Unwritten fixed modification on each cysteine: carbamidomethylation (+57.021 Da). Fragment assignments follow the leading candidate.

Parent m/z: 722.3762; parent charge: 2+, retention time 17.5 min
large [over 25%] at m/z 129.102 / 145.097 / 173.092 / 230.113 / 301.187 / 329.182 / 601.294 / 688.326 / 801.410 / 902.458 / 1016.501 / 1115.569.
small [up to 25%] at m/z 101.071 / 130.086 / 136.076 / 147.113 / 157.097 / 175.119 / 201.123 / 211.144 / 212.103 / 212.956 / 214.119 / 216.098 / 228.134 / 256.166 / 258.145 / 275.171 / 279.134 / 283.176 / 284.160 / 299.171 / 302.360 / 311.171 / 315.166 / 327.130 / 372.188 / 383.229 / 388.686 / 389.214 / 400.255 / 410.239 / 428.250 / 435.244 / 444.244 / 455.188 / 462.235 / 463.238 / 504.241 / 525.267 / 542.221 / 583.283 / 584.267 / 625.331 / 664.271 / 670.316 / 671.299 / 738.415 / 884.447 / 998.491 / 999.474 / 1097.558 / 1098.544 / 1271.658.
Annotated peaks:
y1	147.113
y2	275.171
y3	389.214
y4	504.241
y5	601.294
y6	688.326
y7	801.410
y8	902.458
y9	1016.501
y10	1115.569
y12	1271.658
b2	173.092
b3	230.113
b4	329.182
b5	428.250
y1-18	129.102
y1-17	130.086
y2-17	258.145
y3-17	372.188
y5-18	583.283
y5-17	584.267
y6-18	670.316
y6-17	671.299
y8-18	884.447
y9-18	998.491
y9-17	999.474
y10-18	1097.558
y10-17	1098.544
b3-18	212.103
b4-18	311.171
b5-18	410.239
b6-17	525.267
b7-18	625.331
b8-18	738.415
a2	145.097
a4	301.187
a5	400.255
int. GV	157.097
int. LS	201.123
int. VN	214.119
int. NT	216.098
int. AGV	228.134
int. GVV	256.166
int. VNT	315.166
int. PDN	327.130
int. PDNQ	455.188
Q immonium	101.071
Possible sequences:
1) TAGVVNTLSPDNQK: confident, 99%
Elemental formula: C60H102N18O23
Theoretical neutral mass: 1442.7365 Da
Precursor error: +0.9 ppm
Matched intensity: 90%
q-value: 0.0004
Source protein: Dot/Icm T4SS effector PpeB (ppeB, A0A128U062)
Position in protein: 215-228
Organism: Legionella pneumophila
Order taken from the database: T1-A2

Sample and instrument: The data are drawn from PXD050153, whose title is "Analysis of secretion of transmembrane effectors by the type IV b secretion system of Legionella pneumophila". The sample originates from Legionella pneumophila. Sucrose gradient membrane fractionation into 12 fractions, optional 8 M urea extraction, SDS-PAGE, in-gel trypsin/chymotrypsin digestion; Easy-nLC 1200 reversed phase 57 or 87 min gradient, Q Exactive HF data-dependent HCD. Proteins were subjected to digestion with trypsin. The spectra were recorded with HCD fragmentation.